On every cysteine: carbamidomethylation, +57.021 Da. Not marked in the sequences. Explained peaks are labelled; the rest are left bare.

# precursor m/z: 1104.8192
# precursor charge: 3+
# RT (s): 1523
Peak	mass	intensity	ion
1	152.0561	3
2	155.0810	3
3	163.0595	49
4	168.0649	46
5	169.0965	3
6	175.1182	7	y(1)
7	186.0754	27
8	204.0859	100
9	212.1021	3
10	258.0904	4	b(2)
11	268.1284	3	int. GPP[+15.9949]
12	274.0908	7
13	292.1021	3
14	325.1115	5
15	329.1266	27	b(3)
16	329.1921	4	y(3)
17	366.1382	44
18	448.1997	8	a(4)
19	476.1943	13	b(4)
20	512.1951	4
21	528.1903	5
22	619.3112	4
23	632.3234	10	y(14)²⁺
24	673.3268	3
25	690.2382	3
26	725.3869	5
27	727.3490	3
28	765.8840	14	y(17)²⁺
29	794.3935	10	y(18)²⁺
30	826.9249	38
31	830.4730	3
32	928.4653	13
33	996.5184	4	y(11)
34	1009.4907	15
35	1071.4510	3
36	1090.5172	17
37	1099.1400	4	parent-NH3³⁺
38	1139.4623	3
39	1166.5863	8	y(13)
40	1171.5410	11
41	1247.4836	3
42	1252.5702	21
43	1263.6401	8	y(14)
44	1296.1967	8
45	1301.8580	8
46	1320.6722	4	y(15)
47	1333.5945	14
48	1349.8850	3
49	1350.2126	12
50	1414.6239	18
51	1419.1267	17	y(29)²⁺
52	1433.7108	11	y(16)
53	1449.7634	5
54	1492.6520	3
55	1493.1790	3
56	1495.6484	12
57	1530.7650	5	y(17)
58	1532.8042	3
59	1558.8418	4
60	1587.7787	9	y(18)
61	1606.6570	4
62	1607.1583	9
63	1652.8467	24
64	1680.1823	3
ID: CPAFPNSCTCTQDSVGPP[+15.9949]GPP[+15.9949]GP[+15.9949]AGGP[+15.9949]GAKGPR, tentative, 40%; else something else, tentative, 60%

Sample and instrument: Digested with trypsin. Acquired with HCD fragmentation.